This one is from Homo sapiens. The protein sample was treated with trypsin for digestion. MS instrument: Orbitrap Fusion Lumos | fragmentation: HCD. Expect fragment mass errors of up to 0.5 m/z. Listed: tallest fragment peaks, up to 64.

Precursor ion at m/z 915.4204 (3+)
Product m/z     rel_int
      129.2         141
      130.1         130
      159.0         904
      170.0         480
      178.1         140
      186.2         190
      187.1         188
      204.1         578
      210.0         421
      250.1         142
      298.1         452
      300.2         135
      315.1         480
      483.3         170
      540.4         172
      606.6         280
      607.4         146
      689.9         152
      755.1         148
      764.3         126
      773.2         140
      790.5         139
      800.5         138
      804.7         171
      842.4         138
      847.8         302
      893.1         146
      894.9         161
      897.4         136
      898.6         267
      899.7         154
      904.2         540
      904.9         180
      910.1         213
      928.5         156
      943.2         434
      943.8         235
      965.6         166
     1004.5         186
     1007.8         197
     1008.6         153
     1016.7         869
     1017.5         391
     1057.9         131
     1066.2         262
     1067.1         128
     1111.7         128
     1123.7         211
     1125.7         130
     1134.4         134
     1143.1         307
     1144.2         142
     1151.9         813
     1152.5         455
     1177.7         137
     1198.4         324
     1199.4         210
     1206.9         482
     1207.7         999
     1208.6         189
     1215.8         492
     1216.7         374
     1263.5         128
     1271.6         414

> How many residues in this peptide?
23 amino acid residues.

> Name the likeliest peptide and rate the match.
WQQGNVFSCSVMHEALHNHYTQK
Confidence: secure
Competing matches: n/a

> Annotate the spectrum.
159.0 → immonium W
298.1 → b2-NH3
315.1 → b2
483.3 → b4-NH3
755.1 → y12++
790.5 → y6
804.7 → y13++
842.4 → b7-H2O
847.8 → y14++
943.2 → y16++
1016.7 → y17++
1066.2 → y18++
1111.7 → y9
1151.9 → y20++
1215.8 → y21++

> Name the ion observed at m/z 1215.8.
m/z 1215.8 is labelled y21++, which refers to the last 21 residues (QGNVFSCSVMHEALHNHYTQK), charge 2+.

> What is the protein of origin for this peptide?
Immunoglobulin gamma-1 heavy chain (P0DOX5), residues 419 to 441; the same sequence is also encoded elsewhere (other genes: 2).